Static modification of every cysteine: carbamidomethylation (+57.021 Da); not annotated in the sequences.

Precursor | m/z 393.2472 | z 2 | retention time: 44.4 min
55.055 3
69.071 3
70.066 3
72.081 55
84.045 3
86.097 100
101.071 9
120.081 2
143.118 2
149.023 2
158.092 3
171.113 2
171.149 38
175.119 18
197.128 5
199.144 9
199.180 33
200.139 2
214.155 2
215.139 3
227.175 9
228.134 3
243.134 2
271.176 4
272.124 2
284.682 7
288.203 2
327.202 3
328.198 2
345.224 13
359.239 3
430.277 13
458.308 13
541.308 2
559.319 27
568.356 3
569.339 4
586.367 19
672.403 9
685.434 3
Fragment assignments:
175.119,y1
288.203,y2
359.239,y3
430.277,y4
559.319,y5
672.403,y6
227.175,b2
158.092,y1-NH3
271.176,y2-NH3
541.308,y5-H2O
199.180,a2
215.139,LE-CO internal
243.134,LE internal
272.124,EAA internal
84.045,immonium E-H2O
86.097,immonium L/I
Likeliest peptide: ILEAALR
Chance of being right: 95%
Formula: C35H64N10O10; Calculated mass: 784.4807 Da; Mass error: -1.1 ppm; Share of listed intensity explained: 53%; Bonds covered: 6 of 6; Precursor neutral mass: 784.480 Da

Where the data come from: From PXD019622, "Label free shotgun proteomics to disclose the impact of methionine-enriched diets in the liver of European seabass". Organism: Dicentrarchus labrax. Experimental condition: material: liver; time: 85 days of feeding. The sample was digested using trypsin. Recorded on Q Exactive.